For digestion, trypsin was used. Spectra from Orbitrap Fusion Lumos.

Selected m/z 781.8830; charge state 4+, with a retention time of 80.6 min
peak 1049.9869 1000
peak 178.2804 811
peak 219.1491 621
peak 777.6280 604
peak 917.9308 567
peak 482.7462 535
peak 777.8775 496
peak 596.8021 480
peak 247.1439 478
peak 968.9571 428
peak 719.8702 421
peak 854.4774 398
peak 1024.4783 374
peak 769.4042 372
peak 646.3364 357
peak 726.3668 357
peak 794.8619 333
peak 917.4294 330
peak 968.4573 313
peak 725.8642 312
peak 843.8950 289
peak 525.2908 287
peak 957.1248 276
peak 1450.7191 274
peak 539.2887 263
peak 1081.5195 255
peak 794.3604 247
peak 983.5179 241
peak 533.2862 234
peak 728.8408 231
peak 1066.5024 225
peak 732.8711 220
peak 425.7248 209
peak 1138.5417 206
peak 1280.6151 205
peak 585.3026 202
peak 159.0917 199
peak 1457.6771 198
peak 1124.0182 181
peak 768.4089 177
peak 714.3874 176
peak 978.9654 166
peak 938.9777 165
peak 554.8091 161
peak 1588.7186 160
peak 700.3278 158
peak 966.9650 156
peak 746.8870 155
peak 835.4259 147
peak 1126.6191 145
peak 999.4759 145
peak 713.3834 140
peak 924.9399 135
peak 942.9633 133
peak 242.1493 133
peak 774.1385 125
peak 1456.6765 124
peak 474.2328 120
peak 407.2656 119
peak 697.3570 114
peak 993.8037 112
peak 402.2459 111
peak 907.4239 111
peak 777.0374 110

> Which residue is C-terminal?
K, that is, lysine.

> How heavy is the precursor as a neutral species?
3123.503 Da, from (m/z − 1.00728) × 4.

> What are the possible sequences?
KQDIIDHNIDVFVMGDDWEGKFDFLK
Match confidence: 99%

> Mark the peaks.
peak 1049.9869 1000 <?>
peak 178.2804 811 <?>
peak 219.1491 621 <?>
peak 777.6280 604 <precursor-NH3^4>
peak 917.9308 567 <y15^2+i>
peak 482.7462 535 <b8^2>
peak 777.8775 496 <precursor-NH3^4+i>
peak 596.8021 480 <b10^2>
peak 247.1439 478 <?>
peak 968.9571 428 <?>
peak 719.8702 421 <b12^2>
peak 854.4774 398 <y7>
peak 1024.4783 374 <y17^2>
peak 769.4042 372 <b13^2>
peak 646.3364 357 <b11^2>
peak 726.3668 357 <?>
peak 794.8619 333 <y13^2+i>
peak 917.4294 330 <y15^2>
peak 968.4573 313 <?>
peak 725.8642 312 <?>
peak 843.8950 289 <y14^2>
peak 525.2908 287 <?>
peak 957.1248 276 <?>
peak 1450.7191 274 <?>
peak 539.2887 263 <b9^2>
peak 1081.5195 255 <?>
peak 794.3604 247 <y13^2>
peak 983.5179 241 <y8>
peak 533.2862 234 <?>
peak 728.8408 231 <y12^2>
peak 1066.5024 225 <?>
peak 732.8711 220 <?>
peak 425.7248 209 <b7^2>
peak 1138.5417 206 <?>
peak 1280.6151 205 <?>
peak 585.3026 202 <y9^2>
peak 159.0917 199 <imm W>
peak 1457.6771 198 <y12+i>
peak 1124.0182 181 <?>
peak 768.4089 177 <?>
peak 714.3874 176 <?>
peak 978.9654 166 <?>
peak 938.9777 165 <?>
peak 554.8091 161 <?>
peak 1588.7186 160 <?>
peak 700.3278 158 <y11^2>
peak 966.9650 156 <y16^2>
peak 746.8870 155 <?>
peak 835.4259 147 <?>
peak 1126.6191 145 <?>
peak 999.4759 145 <y25^3>
peak 713.3834 140 <b6>
peak 924.9399 135 <?>
peak 942.9633 133 <?>
peak 242.1493 133 <?>
peak 774.1385 125 <?>
peak 1456.6765 124 <y12>
peak 474.2328 120 <b8-NH3^2>
peak 407.2656 119 <y3>
peak 697.3570 114 <?>
peak 993.8037 112 <?>
peak 402.2459 111 <?>
peak 907.4239 111 <?>
peak 777.0374 110 <?>

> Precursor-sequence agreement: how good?
Against the calculated m/z of 781.8826, the error is +0.6 ppm.

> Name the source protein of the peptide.
Glycerol-3-phosphate cytidylyltransferase (tagD, P27623), residues 78 to 103.

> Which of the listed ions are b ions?
b6, b7, b8, b9, b10, b11, b12 and b13.